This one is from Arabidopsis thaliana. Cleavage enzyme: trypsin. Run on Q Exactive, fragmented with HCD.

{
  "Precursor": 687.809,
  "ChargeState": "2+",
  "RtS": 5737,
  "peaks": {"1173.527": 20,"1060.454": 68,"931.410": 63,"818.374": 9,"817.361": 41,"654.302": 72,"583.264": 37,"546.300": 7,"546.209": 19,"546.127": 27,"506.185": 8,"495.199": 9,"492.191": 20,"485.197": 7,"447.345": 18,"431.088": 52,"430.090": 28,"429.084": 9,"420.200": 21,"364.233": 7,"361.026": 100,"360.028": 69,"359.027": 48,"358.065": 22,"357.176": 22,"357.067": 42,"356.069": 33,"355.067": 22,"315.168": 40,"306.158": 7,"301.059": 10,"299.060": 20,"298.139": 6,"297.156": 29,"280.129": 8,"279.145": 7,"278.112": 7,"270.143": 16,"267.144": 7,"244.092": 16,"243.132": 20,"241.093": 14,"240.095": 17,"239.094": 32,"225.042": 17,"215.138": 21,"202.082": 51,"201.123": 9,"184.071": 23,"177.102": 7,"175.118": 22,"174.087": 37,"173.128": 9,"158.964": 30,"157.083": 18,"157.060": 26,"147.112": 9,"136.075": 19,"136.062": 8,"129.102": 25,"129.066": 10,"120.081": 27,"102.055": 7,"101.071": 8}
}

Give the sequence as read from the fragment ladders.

The precursor m/z of 687.809 at charge 2+ translates to a neutral mass of 1373.603 Da.

y series, C-terminal end first, starting from the mass of water plus a proton (19.018):
y1 175.118: +156.100 = R
y2 306.158: +131.040 = M
y3 420.200: +114.042 = N
y4 583.264: +163.064 = Y
y5 654.302: +71.038 = A
y6 817.361: +163.059 = Y
y7 931.410: +114.049 = N
y8 1060.454: +129.044 = E
y9 1173.527: +113.073 = L/I
From: last y ion; to: whole peptide (MH+); difference: 201.08 = a gap, perhaps N + S

The b series is read from the N-terminus and starts from a proton (1.007):
b2 202.082: +201.075 = a gap, perhaps N + S
b3 315.168: +113.086 = L/I

That gives {201.075}LENYAYNMR; these steps do not settle the rest. Leu and Ile weigh the same, so both are written L.

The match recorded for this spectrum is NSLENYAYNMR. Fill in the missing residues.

201.075: NS, 201.075 by calculation
The peptide's calculated mass is 1373.603 Da.

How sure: 0.99
Matched peaks:
102.055	immonium E
136.075	immonium Y
174.087	a2
175.118	y1
184.071	b2-H2O
202.082	b2
297.156	b3-H2O
298.139	b3-NH3
306.158	y2
315.168	b3
357.176	internal LEN
420.200	y3
583.264	y4
654.302	y5
817.361	y6
931.410	y7
1060.454	y8
1173.527	y9